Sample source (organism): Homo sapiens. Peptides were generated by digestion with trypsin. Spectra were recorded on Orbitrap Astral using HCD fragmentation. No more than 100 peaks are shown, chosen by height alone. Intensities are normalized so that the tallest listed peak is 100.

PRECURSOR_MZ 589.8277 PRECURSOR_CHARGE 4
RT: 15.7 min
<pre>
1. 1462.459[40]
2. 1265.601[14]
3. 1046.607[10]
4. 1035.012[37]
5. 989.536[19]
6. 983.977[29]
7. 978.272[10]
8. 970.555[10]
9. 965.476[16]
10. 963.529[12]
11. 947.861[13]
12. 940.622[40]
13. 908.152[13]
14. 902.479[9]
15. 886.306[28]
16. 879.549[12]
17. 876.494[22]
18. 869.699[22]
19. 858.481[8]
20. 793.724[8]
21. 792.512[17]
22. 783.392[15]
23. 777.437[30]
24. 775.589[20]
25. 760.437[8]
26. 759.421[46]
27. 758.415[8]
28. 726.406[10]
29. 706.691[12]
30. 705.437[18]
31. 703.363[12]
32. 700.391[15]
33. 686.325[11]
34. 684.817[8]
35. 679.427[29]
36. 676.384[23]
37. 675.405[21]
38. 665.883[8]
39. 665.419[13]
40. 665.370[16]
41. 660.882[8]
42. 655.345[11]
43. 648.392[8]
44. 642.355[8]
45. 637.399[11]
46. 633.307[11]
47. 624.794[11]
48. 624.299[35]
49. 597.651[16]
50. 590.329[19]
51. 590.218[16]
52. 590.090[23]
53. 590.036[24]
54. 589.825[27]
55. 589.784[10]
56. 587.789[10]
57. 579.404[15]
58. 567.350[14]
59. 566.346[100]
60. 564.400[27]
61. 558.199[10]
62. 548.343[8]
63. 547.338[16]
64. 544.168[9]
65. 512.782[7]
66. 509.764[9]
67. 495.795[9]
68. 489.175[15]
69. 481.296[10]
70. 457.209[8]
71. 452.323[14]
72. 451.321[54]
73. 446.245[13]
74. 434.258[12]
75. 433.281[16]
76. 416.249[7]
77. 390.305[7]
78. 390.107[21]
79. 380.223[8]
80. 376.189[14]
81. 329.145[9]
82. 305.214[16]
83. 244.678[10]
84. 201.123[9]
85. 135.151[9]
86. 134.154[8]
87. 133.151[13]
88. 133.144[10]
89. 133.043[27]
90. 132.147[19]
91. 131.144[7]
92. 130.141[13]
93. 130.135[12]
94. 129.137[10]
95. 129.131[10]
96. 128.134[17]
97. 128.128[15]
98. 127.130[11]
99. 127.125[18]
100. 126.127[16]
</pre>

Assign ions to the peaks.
[(451.321, "y1 +K(+304.21)"), (566.346, "y2 +D"), (679.427, "y3 +L"), (792.512, "y4 +L"), (879.549, "y5 +S"), (660.882, "y9++"), (434.258, "b1 +(+304.21)-E"), (547.338, "b2 +L"), (676.384, "b3 +E"), (777.437, "b4 +T"), (876.494, "b5 +V"), (1265.601, "b8 +C(+57.02)ND"), (759.421, "b4-H2O"), (858.481, "b5-H2O"), (648.392, "a3"), (589.825, "p++++"), (329.145, "internal-NDV"), (390.107, "internal-C(+57.02)ND"), (489.175, "internal-VC(+57.02)ND"), (133.043, "imm(C(cam))"), (305.214, "whole tag"), (126.127, "tag reporter"), (127.125, "tag reporter"), (127.130, "tag reporter"), (128.128, "tag reporter"), (128.134, "tag reporter"), (129.131, "tag reporter"), (129.137, "tag reporter"), (130.135, "tag reporter"), (130.141, "tag reporter"), (131.144, "tag reporter"), (132.147, "tag reporter"), (133.144, "tag reporter"), (133.151, "tag reporter"), (134.154, "tag reporter"), (135.151, "tag reporter"), (452.323, "y1 M+1"), (548.343, "b2 M+1"), (567.350, "y2 M+1")]

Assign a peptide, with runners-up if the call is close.
1. (+304.21)-ELETVC(+57.02)NDVLSLLDK(+304.21) (very strong)

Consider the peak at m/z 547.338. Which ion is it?
The signal at m/z 547.338 is annotated b2: the first 2 residues (EL), charge 1+.

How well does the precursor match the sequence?
By calculation the m/z is 589.8286, which means an error of -1.5 ppm.

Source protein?
14-3-3 protein eta (YWHAH, Q04917), residues 92 to 106.

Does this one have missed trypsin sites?
Zero missed sites.